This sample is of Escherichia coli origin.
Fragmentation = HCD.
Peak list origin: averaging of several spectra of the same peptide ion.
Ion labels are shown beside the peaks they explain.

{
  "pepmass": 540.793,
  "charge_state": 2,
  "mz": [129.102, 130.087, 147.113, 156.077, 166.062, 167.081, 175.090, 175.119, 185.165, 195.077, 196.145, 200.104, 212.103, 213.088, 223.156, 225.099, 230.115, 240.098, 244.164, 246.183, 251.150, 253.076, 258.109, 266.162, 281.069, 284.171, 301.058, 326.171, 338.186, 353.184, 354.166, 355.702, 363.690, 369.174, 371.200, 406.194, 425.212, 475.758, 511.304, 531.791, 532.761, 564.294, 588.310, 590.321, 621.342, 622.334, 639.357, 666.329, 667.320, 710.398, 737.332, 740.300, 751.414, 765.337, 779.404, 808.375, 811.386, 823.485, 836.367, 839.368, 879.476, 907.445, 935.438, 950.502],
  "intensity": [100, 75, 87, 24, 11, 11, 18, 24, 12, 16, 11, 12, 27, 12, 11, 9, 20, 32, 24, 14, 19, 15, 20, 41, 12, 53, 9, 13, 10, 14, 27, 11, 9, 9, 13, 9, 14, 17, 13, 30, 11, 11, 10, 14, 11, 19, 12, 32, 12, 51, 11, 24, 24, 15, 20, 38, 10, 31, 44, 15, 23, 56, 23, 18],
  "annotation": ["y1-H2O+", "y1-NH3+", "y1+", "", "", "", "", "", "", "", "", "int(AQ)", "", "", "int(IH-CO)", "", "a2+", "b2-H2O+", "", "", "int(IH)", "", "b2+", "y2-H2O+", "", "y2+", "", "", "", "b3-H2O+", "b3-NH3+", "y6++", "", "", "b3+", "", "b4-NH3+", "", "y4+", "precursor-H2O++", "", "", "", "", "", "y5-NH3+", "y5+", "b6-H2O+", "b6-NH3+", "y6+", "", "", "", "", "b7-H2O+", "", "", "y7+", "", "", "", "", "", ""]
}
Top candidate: QELAQNIHK (99%)
PTMs: none
Formula: C46H77N15O15
Calculated mass: 1079.5724 Da
Share of listed intensity explained: 53%
Bond coverage: 6 of 8
Source protein: Inducible lysine decarboxylase (cadA, P0A9H3)
Residues: 587-595
Species: Escherichia coli
Order taken from the database: Q1-E2, N6-I7